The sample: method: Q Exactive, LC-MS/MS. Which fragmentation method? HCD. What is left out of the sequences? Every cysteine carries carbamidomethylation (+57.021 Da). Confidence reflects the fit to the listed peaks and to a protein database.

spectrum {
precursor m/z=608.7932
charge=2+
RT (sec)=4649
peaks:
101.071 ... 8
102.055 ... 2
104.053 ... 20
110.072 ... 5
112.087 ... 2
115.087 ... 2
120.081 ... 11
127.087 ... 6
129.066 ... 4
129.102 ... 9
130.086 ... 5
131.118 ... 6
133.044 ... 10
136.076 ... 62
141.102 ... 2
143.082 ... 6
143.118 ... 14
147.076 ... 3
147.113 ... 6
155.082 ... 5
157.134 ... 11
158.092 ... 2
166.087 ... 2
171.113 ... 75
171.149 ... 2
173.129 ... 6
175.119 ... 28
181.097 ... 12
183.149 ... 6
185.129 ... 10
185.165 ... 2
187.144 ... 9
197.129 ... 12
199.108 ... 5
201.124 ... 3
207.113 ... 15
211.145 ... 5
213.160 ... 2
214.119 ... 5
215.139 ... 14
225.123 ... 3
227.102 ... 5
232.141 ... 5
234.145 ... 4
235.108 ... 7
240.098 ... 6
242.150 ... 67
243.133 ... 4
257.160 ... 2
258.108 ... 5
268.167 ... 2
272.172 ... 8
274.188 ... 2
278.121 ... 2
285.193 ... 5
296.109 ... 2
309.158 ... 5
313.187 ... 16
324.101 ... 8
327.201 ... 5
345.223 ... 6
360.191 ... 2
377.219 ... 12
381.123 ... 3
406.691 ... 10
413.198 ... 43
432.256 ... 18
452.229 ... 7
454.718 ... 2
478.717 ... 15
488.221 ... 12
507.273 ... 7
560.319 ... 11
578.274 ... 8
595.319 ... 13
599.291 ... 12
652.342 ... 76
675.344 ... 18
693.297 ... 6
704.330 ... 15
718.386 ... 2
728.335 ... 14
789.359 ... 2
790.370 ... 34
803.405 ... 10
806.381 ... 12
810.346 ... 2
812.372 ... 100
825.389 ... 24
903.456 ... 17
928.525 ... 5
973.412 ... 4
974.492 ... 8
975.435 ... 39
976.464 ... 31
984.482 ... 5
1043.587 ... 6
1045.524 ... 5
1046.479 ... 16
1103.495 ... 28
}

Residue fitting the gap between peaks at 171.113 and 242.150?
The gap equals 71.037 and corresponds to alanine (A), which has a residue mass of 71.037.

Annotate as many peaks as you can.
- 812.372: y7
- 652.342: y6
- 171.113: b2
- 242.150: b3
- 136.076: immonium Y
- 975.435: y8
- 175.119: y1
- 1103.495: y10
- 432.256: y4
- 1046.479: y9
- 207.113: int(AY-CO)
- 143.118: a2
- 595.319: y5
- 488.221: y8++
- 406.691: y7++
- 133.044: immonium C(cam)
- 324.101: int(YC)
- 101.071: int(GA-CO)
- 235.108: int(AY)
- 345.223: y3
- 129.066: int(GA)
- 381.123: int(YCG)
- 274.188: y2
- 296.109: int(YC-CO)
- 257.160: y2-NH3
- 112.087: immonium R-NH3
- 158.092: y1-NH3

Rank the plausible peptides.
1. LGAYCGYSAVR (99%)